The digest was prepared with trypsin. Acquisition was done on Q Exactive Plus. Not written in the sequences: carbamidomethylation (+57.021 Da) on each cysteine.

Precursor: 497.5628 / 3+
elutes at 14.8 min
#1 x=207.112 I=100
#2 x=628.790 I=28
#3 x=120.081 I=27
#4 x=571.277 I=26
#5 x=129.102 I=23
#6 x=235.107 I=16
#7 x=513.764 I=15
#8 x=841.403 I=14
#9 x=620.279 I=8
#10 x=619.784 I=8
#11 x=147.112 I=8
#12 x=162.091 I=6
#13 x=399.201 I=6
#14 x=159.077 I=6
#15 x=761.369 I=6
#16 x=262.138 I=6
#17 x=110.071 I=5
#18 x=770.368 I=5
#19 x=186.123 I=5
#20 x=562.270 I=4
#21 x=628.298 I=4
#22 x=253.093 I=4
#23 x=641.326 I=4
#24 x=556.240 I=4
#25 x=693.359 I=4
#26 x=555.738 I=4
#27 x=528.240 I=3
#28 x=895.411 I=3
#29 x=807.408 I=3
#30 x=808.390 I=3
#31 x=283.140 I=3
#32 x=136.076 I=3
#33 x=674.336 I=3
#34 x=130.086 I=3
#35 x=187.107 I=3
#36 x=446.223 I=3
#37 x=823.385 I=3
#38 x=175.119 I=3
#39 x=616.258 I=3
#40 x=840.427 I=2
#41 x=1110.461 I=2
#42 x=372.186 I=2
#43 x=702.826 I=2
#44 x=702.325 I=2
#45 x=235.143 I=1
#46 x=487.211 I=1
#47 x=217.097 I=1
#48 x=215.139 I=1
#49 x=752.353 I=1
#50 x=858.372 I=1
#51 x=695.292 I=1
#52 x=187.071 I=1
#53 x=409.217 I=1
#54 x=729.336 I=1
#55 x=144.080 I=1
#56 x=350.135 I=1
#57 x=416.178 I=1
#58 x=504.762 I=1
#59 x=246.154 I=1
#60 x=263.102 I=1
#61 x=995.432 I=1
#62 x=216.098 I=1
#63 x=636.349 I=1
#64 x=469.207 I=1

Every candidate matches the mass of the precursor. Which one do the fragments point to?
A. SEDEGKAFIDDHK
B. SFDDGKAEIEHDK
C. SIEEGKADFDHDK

B fits best. Number of matched b and y ions: 3 for A, 13 for B and 4 for C.

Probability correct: 0.99
Assignments:
y1 147.112
y2 262.138
y3 399.201
y4 528.240
y5 641.326
y6 770.368
y7 841.403
y9++ 513.764
y10++ 571.277
y11++ 628.790
y12++ 702.325
b2 235.107
b3 350.135
y1-H2O 129.102
y1-NH3 130.086
y6-H2O 752.353
y9-H2O++ 504.762
y10-H2O++ 562.270
y11-H2O++ 619.784
y11-NH3++ 620.279
b2-H2O 217.097
a2 207.112
internal-GK 186.123
internal-HD 253.093
internal-FD 263.102
internal-DGKA 372.186
internal-DDGK 416.178
Imm-H 110.071
Imm-F 120.081
y12++ isotope 702.826